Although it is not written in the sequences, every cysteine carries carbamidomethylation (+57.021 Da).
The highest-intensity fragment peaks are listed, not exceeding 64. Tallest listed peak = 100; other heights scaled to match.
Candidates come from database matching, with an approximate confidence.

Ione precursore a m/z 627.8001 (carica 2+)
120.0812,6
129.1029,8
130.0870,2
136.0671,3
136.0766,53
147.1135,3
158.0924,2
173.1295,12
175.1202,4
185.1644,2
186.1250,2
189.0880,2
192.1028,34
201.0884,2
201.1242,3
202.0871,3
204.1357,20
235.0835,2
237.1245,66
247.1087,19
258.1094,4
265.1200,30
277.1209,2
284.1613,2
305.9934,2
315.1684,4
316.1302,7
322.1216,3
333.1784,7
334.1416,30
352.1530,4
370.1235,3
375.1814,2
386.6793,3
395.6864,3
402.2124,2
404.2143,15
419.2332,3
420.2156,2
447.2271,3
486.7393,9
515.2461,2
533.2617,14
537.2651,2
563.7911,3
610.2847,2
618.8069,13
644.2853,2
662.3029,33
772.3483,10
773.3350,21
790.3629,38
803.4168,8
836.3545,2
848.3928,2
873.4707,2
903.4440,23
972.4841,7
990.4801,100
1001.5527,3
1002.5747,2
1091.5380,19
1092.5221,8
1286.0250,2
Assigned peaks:
| m/z | ion |
|---|---|
| 147.1135 | y1 |
| 204.1357 | y2 |
| 333.1784 | y3 |
| 404.2143 | y4 |
| 533.2617 | y5 |
| 662.3029 | y6 |
| 790.3629 | y7 |
| 395.6864 | y7++ |
| 903.4440 | y8 |
| 990.4801 | y9 |
| 1091.5380 | y10 |
| 265.1200 | b2 |
| 352.1530 | b3 |
| 129.1029 | y1-H2O |
| 130.0870 | y1-NH3 |
| 186.1250 | y2-H2O |
| 315.1684 | y3-H2O |
| 515.2461 | y5-H2O |
| 644.2853 | y6-H2O |
| 772.3483 | y7-H2O |
| 773.3350 | y7-NH3 |
| 386.6793 | y7-H2O++ |
| 486.7393 | y9-H2O++ |
| 537.2651 | y10-H2O++ |
| 247.1087 | b2-H2O |
| 334.1416 | b3-H2O |
| 447.2271 | b4-H2O |
| 237.1245 | a2 |
| 173.1295 | internal SL-CO |
| 189.0880 | internal TS |
| 201.0884 | internal EA |
| 201.1242 | internal SL |
| 258.1094 | internal QE |
| 136.0766 | Y immonium |
Proposed sequence: YTSLQEEAQ[Deamidated]GK - 99%
Mods: deamidation on Q9
Elemental formula: C53H83N13O22
Matched intensity: 80%
Bonds covered: 10 of 10
Protein's organism: Homo sapiens
Observed mass: 1253.586 Da

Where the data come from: The biological source of the sample is Homo sapiens. Digested with trypsin. Note that fragmentation was by HCD.